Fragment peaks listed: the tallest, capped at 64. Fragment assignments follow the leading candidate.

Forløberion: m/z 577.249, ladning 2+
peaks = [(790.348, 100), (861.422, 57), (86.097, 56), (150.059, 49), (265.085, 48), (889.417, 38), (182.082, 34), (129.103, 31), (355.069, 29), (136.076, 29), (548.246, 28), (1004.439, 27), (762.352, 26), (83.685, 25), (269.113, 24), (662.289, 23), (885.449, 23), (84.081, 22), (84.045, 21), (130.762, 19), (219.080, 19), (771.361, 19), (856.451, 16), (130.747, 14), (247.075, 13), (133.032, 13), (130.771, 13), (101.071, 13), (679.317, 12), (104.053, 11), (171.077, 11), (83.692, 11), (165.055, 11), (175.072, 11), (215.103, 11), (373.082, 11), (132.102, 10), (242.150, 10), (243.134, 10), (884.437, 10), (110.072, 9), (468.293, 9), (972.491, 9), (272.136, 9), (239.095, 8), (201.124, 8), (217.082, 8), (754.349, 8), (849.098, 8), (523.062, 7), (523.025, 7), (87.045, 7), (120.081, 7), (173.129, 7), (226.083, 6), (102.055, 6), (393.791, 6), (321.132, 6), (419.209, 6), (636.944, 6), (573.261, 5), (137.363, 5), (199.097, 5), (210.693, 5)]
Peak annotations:
84.05 → E-H2O immonium
101.07 → Q immonium
102.06 → E immonium
104.05 → M immonium
120.08 → F immonium
150.06 → y1
247.08 → y2-H2O
265.09 → y2
272.14 → b2
548.25 → b4
662.29 → b5
762.35 → a6
790.35 → b6
861.42 → a7
889.42 → b7
1004.44 → b8
Top hit: DRFENQVDM - secure
PTMs: none
Calculated monoisotopic mass: 1152.4870 Da
Share of listed intensity explained: 42%
Bonds covered: 6 of 8
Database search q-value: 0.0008
Species: Homo sapiens
Precursor neutral mass: 1152.483 Da
Order not shown by the fragments: D1-R2, F3-E4

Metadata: Sample source (organism): Homo sapiens. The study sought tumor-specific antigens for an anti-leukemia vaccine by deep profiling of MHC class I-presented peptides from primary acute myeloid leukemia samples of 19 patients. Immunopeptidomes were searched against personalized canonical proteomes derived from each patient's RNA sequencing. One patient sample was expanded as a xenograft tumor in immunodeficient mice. There was no protease digestion in this experiment. Instrument: Q Exactive HF.